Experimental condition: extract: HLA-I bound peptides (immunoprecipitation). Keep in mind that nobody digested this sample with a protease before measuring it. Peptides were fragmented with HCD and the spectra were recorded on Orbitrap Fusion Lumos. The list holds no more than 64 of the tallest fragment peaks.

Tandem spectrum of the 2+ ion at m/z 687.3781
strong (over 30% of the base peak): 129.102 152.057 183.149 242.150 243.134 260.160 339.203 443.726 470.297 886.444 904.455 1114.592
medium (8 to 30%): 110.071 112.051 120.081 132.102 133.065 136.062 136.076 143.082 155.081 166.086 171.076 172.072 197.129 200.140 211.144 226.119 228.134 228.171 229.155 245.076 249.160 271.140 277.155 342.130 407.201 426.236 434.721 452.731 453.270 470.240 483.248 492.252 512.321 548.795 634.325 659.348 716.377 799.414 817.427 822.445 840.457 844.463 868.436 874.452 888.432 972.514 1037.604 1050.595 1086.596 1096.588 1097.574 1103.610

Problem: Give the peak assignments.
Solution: b9 (904.46) | y2-H2O (242.15) | PLQ internal (339.20) | y2-NH3 (243.13) | b11 (1114.59) | b9-H2O (886.44) | y2 (260.16) | y4 (470.30) | PL-CO internal (183.15) | b9-H2O 2+ (443.73) | b3 (271.14) | PL internal (211.14) | b10-H2O 2+ (492.25) | b9-CH4SO (840.46) | b11-CH4SO (1050.60) | y4-NH3 (453.27) | b8 (817.43) | VK internal (228.17) | y10-NH3 (1086.60) | y10 (1103.61) | b5 (512.32) | b2 (172.07) | SPLQ internal (426.24) | b6 (659.35) | b11-H2O (1096.59) | b8-H2O (799.41) | b11-NH3 (1097.57) | b11-H2O 2+ (548.80) | y1 (132.10) | b9 2+ (452.73) | b7 (716.38)

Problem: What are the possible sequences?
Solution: NGVKIM(+15.99)GTSPLQI (prob. 0.99)

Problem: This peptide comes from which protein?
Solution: Carbamoyl-phosphate synthase [ammonia], mitochondrial (CPS1, P31327), residues 1071 to 1083.

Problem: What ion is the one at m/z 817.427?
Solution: The signal at m/z 817.427 is annotated b8: the first 8 residues (NGVKIMGT), charge 1+.